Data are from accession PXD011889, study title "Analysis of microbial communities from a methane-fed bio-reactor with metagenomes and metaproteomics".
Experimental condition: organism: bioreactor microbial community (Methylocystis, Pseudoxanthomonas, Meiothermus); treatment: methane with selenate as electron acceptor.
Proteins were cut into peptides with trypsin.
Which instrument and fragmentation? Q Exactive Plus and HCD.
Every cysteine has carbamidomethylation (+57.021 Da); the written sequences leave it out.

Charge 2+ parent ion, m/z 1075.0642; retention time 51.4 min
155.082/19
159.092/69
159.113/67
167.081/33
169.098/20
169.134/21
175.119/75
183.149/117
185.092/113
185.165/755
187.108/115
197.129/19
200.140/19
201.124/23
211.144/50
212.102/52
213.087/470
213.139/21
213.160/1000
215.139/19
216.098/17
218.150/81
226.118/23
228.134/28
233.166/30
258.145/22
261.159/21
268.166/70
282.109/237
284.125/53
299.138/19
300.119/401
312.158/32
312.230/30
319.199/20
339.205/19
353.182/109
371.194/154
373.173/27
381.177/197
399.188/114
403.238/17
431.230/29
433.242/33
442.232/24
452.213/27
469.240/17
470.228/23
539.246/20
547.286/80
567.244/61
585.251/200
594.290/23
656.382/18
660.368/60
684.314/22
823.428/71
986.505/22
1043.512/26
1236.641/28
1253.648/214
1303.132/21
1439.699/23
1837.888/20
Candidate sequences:
1. IVVPDSVADPLGYYLNNTAK (confidence 0.99)
Precursor error: +1.7 ppm; Matched intensity: 81%; Bond coverage: 12 of 19; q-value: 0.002; From protein: UDP-glucose 4-epimerase (galE, A0ABX6ELG7); Residues the ladder does not order: I1-V2, P4-V7, A8-D9, P10-L11, A19-K20
Fragment ions: {"159.113": "SV-CO internal", "169.098": "SV-H2O internal", "169.134": "VP-CO internal", "183.149": "PL-CO internal", "185.092": "PD-CO internal", "185.165": "a2", "187.108": "SV internal", "197.129": "VP internal", "200.140": "y2-H2O", "201.124": "y2-NH3", "211.144": "PL internal", "213.087": "PD internal", "213.160": "b2", "216.098": "NT internal", "218.150": "y2", "228.134": "LN internal", "258.145": "SVA internal", "268.166": "PLG internal", "282.109": "PDS-H2O internal", "284.125": "ADP internal", "300.119": "PDS internal", "312.158": "VPD internal", "312.230": "b3", "319.199": "y3", "373.173": "DSVA internal", "399.188": "VPDS internal", "431.230": "PLGY internal", "433.242": "y4", "470.228": "PDSVA internal", "547.286": "y5", "585.251": "PDSVAD internal", "594.290": "PLGYY internal", "660.368": "y6", "823.428": "y7", "986.505": "y8", "1043.512": "y9", "1236.641": "y11-NH3", "1253.648": "y11", "1439.699": "y13", "1837.888": "y17"}